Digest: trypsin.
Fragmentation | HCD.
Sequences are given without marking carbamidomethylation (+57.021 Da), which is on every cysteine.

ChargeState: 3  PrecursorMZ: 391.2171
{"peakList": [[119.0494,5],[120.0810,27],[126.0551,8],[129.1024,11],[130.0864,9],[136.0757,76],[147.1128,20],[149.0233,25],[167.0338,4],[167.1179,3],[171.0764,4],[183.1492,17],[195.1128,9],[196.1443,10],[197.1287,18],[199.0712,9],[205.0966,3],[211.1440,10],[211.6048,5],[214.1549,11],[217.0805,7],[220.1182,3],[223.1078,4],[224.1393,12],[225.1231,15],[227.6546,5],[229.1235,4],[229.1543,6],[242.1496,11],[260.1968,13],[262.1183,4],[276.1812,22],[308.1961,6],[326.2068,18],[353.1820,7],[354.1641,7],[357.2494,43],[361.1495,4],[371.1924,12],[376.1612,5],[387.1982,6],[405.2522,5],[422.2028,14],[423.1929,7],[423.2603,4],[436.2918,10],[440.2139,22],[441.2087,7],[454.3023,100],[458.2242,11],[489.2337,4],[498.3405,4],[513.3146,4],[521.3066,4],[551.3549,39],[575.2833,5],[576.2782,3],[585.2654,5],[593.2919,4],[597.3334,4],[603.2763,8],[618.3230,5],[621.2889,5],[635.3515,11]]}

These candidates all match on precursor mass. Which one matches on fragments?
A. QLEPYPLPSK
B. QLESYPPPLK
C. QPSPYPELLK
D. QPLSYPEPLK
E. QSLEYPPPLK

The answer is B, QLESYPPPLK. The b and y ion matches total 3 for A, 11 for B, 2 for C, 3 for D and 9 for E.

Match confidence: very high
Fragment matches: 129.1024: y1-H2O | 130.0864: y1-NH3 | 136.0757: immonium Y | 147.1128: y1 | 167.1179: int(PP-CO) | 183.1492: int(PL-CO) | 195.1128: int(PP) | 199.0712: int(ES-H2O) | 211.1440: int(PL) | 214.1549: a2 | 217.0805: int(ES) | 224.1393: b2-H2O | 225.1231: b2-NH3 | 227.6546: y4++ | 242.1496: b2 | 260.1968: y2 | 276.1812: y5++ | 308.1961: int(PPL) | 353.1820: b3-H2O | 354.1641: b3-NH3 | 357.2494: y3 | 371.1924: b3 | 405.2522: int(PPPL) | 436.2918: y4-H2O | 440.2139: b4-H2O | 454.3023: y4 | 458.2242: b4 | 551.3549: y5 | 593.2919: a5 | 603.2763: b5-H2O | 621.2889: b5